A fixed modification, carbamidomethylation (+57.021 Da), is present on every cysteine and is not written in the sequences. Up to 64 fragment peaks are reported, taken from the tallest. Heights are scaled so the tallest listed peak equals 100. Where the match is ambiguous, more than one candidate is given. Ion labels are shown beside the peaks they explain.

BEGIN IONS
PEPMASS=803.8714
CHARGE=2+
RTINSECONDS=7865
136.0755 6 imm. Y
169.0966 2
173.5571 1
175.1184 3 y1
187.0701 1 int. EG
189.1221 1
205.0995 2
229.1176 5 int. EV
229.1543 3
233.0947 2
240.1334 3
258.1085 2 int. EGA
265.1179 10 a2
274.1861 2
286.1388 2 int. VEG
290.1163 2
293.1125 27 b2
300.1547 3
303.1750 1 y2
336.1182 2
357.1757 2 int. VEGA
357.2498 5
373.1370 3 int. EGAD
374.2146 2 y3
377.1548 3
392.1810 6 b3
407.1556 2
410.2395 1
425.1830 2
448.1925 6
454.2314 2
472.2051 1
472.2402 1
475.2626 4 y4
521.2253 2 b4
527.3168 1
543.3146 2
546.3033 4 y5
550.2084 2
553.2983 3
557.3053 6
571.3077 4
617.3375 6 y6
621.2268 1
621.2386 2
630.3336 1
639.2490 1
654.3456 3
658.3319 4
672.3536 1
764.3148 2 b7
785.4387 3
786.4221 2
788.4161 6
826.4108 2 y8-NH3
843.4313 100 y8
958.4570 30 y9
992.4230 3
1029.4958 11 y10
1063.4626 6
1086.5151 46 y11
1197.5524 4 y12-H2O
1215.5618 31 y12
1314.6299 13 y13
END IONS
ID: YEVEGADPEAATAQR
How sure: 99%
Modified residues: none | Formula: C67H103N19O27 | Intensity explained: 77% | Cleavages seen: 12 of 14 | From protein: 1,4-dihydroxy-2-naphthoyl-CoA synthase (menB, A0A0V8RZS5) | Residues whose order the peaks leave open: Y1-E2, P8-E9

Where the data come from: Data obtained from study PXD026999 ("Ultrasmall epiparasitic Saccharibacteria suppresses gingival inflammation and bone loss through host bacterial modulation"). The sample analysed here came from Schaalia odontolytica. Sample details: material: cell wall; medium: brain heart infusion (BHI) broth; time: 24 h growth; extract: mutanolysin-released cell wall proteins. For digestion, trypsin was used. Note that the instrument was Orbitrap Fusion.